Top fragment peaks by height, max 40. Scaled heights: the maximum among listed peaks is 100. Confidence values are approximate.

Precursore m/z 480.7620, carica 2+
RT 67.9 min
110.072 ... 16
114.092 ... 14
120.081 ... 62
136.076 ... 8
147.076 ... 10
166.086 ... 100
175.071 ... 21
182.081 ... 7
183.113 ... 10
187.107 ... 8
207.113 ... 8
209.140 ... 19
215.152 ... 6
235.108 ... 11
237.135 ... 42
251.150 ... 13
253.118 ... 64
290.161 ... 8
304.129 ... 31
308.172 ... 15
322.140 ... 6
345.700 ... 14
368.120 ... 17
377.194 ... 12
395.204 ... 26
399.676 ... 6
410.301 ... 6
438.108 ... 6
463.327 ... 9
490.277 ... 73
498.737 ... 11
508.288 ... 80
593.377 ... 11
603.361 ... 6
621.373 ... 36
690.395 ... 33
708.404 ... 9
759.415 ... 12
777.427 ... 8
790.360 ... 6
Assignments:
ion	m/z
y1	166.086
y2	253.118
b2	237.135
b3	308.172
b4	395.204
b5	508.288
b6	621.373
b7	708.404
y2-H2O	235.108
y3-H2O	322.140
b3-H2O	290.161
b4-H2O	377.194
b5-H2O	490.277
b6-H2O	603.361
b7-H2O	690.395
b7-H2O(2+)	345.700
b8-H2O	777.427
a2	209.140
a6	593.377
int(SS-CO)	147.076
int(SS)	175.071
Imm-H	110.072
Imm-F	120.081
Leading candidate: HVASIISSF, confident
Chemical formula: C44H69N11O13
Theoretical neutral mass: 959.5076 Da
Mass error: +1.9 ppm
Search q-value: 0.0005
Taxon: Homo sapiens

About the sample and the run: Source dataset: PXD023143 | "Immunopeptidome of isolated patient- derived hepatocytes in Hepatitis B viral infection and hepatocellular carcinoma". The sample was prepared from Homo sapiens. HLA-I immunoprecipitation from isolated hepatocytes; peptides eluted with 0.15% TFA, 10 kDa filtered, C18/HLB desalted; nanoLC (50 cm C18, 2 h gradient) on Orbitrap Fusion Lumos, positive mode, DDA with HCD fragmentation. The sample: extract: HLA-I bound peptides (immunoprecipitation). The experiment did not involve protease digestion of the sample. Data were collected with HCD fragmentation on Orbitrap Fusion Lumos.